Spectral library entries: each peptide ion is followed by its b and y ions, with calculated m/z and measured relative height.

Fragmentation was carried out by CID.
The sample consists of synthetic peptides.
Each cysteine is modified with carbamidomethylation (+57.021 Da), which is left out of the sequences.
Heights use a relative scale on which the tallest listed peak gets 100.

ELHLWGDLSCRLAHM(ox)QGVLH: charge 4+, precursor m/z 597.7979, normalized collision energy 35
mz = 213.129 relInt = 1 label = y4^2
mz = 243.134 relInt = 1 label = b2
mz = 247.142 relInt = 1 label = b4^2
mz = 269.161 relInt = 2 label = y2
mz = 277.158 relInt = 1 label = y5^2
mz = 303.485 relInt = 1 label = y8^3
mz = 340.182 relInt = 1 label = b5^2
mz = 341.180 relInt = 1 label = y9^3
mz = 350.676 relInt = 14 label = y6^2
mz = 368.229 relInt = 1 label = y3
mz = 380.193 relInt = 11 label = b3
mz = 393.213 relInt = 1 label = y10^3
mz = 419.205 relInt = 2 label = y7^2
mz = 425.251 relInt = 6 label = y4
mz = 426.206 relInt = 2 label = b7^2
mz = 446.557 relInt = 1 label = y11^3
mz = 454.724 relInt = 1 label = y8^2
mz = 475.568 relInt = 22 label = y12^3
mz = 482.748 relInt = 3 label = b8^2
mz = 493.277 relInt = 9 label = b4
mz = 494.250 relInt = 4 label = b12^3
mz = 511.266 relInt = 1 label = y9^2
mz = 526.264 relInt = 1 label = b9^2
mz = 551.605 relInt = 3 label = y14^3
mz = 553.309 relInt = 5 label = y5
mz = 563.616 relInt = 4 label = b14^3
mz = 589.317 relInt = 52 label = y10^2
mz = 612.628 relInt = 4 label = b15^3
mz = 632.638 relInt = 100 label = y16^3
mz = 655.314 relInt = 3 label = b16^3
mz = 669.332 relInt = 4 label = y11^2
mz = 670.333 relInt = 49 label = y17^3
mz = 674.321 relInt = 2 label = b17^3
mz = 679.356 relInt = 2 label = b5
mz = 684.330 relInt = 1 label = b11^2
mz = 700.345 relInt = 7 label = y6
mz = 707.344 relInt = 7 label = b18^3
mz = 712.848 relInt = 8 label = y12^2
mz = 716.019 relInt = 16 label = y18^3
mz = 736.378 relInt = 3 label = b6
mz = 740.872 relInt = 2 label = b12^2
mz = 745.038 relInt = 19 label = b19^3
mz = 753.714 relInt = 2 label = y19^3
mz = 769.390 relInt = 4 label = y13^2
mz = 776.390 relInt = 3 label = b13^2
mz = 826.903 relInt = 1 label = y14^2
mz = 837.404 relInt = 3 label = y7
mz = 844.920 relInt = 8 label = b14^2
mz = 851.405 relInt = 11 label = b7
mz = 855.414 relInt = 8 label = y15^2
mz = 908.441 relInt = 1 label = y8
mz = 918.438 relInt = 1 label = b15^2
mz = 948.454 relInt = 3 label = y16^2
mz = 964.489 relInt = 1 label = b8
mz = 1004.996 relInt = 1 label = y17^2
mz = 1010.978 relInt = 1 label = b17^2
mz = 1021.525 relInt = 1 label = y9
mz = 1051.521 relInt = 4 label = b9
mz = 1367.652 relInt = 1 label = b11
mz = 1551.774 relInt = 1 label = b13

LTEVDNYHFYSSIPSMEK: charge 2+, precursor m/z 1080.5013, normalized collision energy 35
mz = 344.182 relInt = 2 label = b3
mz = 407.196 relInt = 5 label = y3
mz = 443.250 relInt = 1 label = b4
mz = 494.228 relInt = 6 label = y4
mz = 521.250 relInt = 1 label = y9^2
mz = 558.277 relInt = 5 label = b5
mz = 560.259 relInt = 2 label = b9^2
mz = 591.281 relInt = 100 label = y5
mz = 663.313 relInt = 3 label = y11^2
mz = 672.320 relInt = 2 label = b6
mz = 685.307 relInt = 3 label = b11^2
mz = 704.365 relInt = 10 label = y6
mz = 785.365 relInt = 5 label = b13^2
mz = 791.397 relInt = 12 label = y7
mz = 801.867 relInt = 15 label = y13^2
mz = 835.383 relInt = 9 label = b7
mz = 859.380 relInt = 13 label = y14^2
mz = 877.407 relInt = 4 label = b15^2
mz = 878.429 relInt = 42 label = y8
mz = 908.914 relInt = 13 label = y15^2
mz = 972.442 relInt = 22 label = b8
mz = 973.435 relInt = 35 label = y16^2
mz = 1007.449 relInt = 15 label = b17^2
mz = 1041.492 relInt = 50 label = y9
mz = 1119.510 relInt = 20 label = b9
mz = 1188.561 relInt = 33 label = y10
mz = 1282.574 relInt = 28 label = b10
mz = 1325.620 relInt = 42 label = y11
mz = 1369.606 relInt = 7 label = b11
mz = 1456.638 relInt = 5 label = b12
mz = 1488.683 relInt = 6 label = y12
mz = 1569.722 relInt = 41 label = b13
mz = 1602.726 relInt = 12 label = y13
mz = 1666.775 relInt = 1 label = b14
mz = 1717.753 relInt = 7 label = y14
mz = 1753.807 relInt = 1 label = b15
mz = 1816.821 relInt = 2 label = y15
mz = 1884.847 relInt = 2 label = b16

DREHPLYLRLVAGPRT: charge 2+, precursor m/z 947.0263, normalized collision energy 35
mz = 272.135 relInt = 1 label = b2
mz = 276.167 relInt = 1 label = y2
mz = 373.219 relInt = 2 label = y3
mz = 401.178 relInt = 5 label = b3
mz = 430.241 relInt = 2 label = y4
mz = 435.269 relInt = 1 label = y8^2
mz = 491.811 relInt = 1 label = y9^2
mz = 501.278 relInt = 1 label = y5
mz = 538.237 relInt = 2 label = b4
mz = 573.343 relInt = 1 label = y10^2
mz = 590.815 relInt = 1 label = b9^2
mz = 600.346 relInt = 3 label = y6
mz = 635.290 relInt = 1 label = b5
mz = 647.357 relInt = 1 label = b10^2
mz = 678.411 relInt = 1 label = y12^2
mz = 713.430 relInt = 3 label = y7
mz = 732.410 relInt = 1 label = b12^2
mz = 748.374 relInt = 2 label = b6
mz = 760.920 relInt = 2 label = b13^2
mz = 809.447 relInt = 21 label = b14^2
mz = 811.462 relInt = 10 label = y14^2
mz = 889.513 relInt = 100 label = y15^2
mz = 911.437 relInt = 4 label = b7
mz = 982.616 relInt = 1 label = y9
mz = 1024.521 relInt = 1 label = b8
mz = 1145.679 relInt = 1 label = y10
mz = 1180.622 relInt = 1 label = b9
mz = 1258.763 relInt = 1 label = y11
mz = 1293.706 relInt = 1 label = b10
mz = 1355.816 relInt = 3 label = y12
mz = 1392.775 relInt = 1 label = b11
mz = 1463.812 relInt = 1 label = b12
mz = 1492.875 relInt = 9 label = y13
mz = 1520.833 relInt = 1 label = b13
mz = 1617.886 relInt = 1 label = b14
mz = 1621.917 relInt = 2 label = y14

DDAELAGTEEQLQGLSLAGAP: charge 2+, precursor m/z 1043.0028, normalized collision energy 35
mz = 428.250 relInt = 2 label = y5
mz = 431.141 relInt = 26 label = b4
mz = 515.282 relInt = 16 label = y6
mz = 544.225 relInt = 11 label = b5
mz = 615.262 relInt = 41 label = b6
mz = 628.366 relInt = 17 label = y7
mz = 672.284 relInt = 9 label = b7
mz = 685.388 relInt = 13 label = y8
mz = 773.331 relInt = 6 label = b8
mz = 813.446 relInt = 38 label = y9
mz = 902.374 relInt = 34 label = b9
mz = 926.531 relInt = 31 label = y10
mz = 1031.416 relInt = 62 label = b10
mz = 1054.589 relInt = 14 label = y11
mz = 1159.475 relInt = 92 label = b11
mz = 1183.632 relInt = 18 label = y12
mz = 1272.559 relInt = 10 label = b12
mz = 1312.674 relInt = 12 label = y13
mz = 1400.618 relInt = 34 label = b13
mz = 1457.639 relInt = 4 label = b14
mz = 1470.743 relInt = 36 label = y15
mz = 1541.781 relInt = 17 label = y16
mz = 1570.723 relInt = 100 label = b15
mz = 1654.865 relInt = 28 label = y17
mz = 1770.839 relInt = 13 label = b17
mz = 1841.876 relInt = 43 label = b18
mz = 1898.898 relInt = 7 label = b19

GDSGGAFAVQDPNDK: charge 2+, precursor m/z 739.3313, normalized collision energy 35
mz = 260.088 relInt = 1 label = b3
mz = 262.140 relInt = 1 label = y2
mz = 317.109 relInt = 1 label = b4
mz = 374.131 relInt = 4 label = b5
mz = 376.183 relInt = 3 label = y3
mz = 408.198 relInt = 1 label = y7^2
mz = 443.717 relInt = 1 label = y8^2
mz = 445.168 relInt = 19 label = b6
mz = 473.235 relInt = 83 label = y4
mz = 517.251 relInt = 4 label = y9^2
mz = 581.280 relInt = 3 label = y11^2
mz = 588.262 relInt = 73 label = y5
mz = 592.236 relInt = 38 label = b7
mz = 609.791 relInt = 8 label = y12^2
mz = 653.307 relInt = 23 label = y13^2
mz = 663.273 relInt = 45 label = b8
mz = 710.821 relInt = 2 label = y14^2
mz = 716.321 relInt = 96 label = y6
mz = 762.342 relInt = 52 label = b9
mz = 815.389 relInt = 85 label = y7
mz = 886.427 relInt = 100 label = y8
mz = 890.400 relInt = 46 label = b10
mz = 1005.427 relInt = 63 label = b11
mz = 1033.495 relInt = 95 label = y9
mz = 1102.480 relInt = 2 label = b12
mz = 1104.532 relInt = 20 label = y10
mz = 1161.553 relInt = 9 label = y11
mz = 1216.523 relInt = 4 label = b13
mz = 1218.575 relInt = 4 label = y12
mz = 1305.607 relInt = 1 label = y13
mz = 1331.550 relInt = 16 label = b14